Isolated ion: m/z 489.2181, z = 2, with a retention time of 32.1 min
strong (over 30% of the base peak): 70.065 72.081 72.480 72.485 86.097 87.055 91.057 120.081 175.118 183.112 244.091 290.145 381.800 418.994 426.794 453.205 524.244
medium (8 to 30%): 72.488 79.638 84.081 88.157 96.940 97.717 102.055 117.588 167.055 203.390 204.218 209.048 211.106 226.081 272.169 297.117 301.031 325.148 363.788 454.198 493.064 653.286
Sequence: [Gln->pyro-Glu]-QVNEAYDR (confidence 99%)
PTMs: cyclisation to pyroglutamate on the N-terminus | Calculated mass: 976.4250 Da | Precursor mass error: -3.5 ppm | Matched intensity: 34% | Bond coverage: 6 of 7 | Protein: Alcohol dehydrogenase, NADP-dependent (adhC, A0A0K2GIJ3) | Protein positions: 322-329 | Species: Nitrospira moscoviensis | Residues the ladder does not order: Q1-V2
Interpreted peaks:
175.118,y1 +R
290.145,y2 +D
453.205,y3 +Y
524.244,y4 +A
653.286,y5 +E
211.106,b2 +[Gln->pyro-Glu]-QV
325.148,b3 +N
183.112,a2
72.081,imm(V)
87.055,imm(N)
102.055,imm(E)

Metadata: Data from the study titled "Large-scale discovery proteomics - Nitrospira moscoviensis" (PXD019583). The sample derives from Nitrospira moscoviensis. Recorded for this sample: run type: fraction series; strain: M-1; genome: NZ_CP011801.1; material: cells; medium: NOB mineral salts medium with nitrite; setting: membrane bioreactor, steady state; extract: soluble protein fraction, high pH reversed-phase fractionated; fraction: high pH fraction 1. Digestion enzyme: trypsin. These spectra were measured on Q Exactive.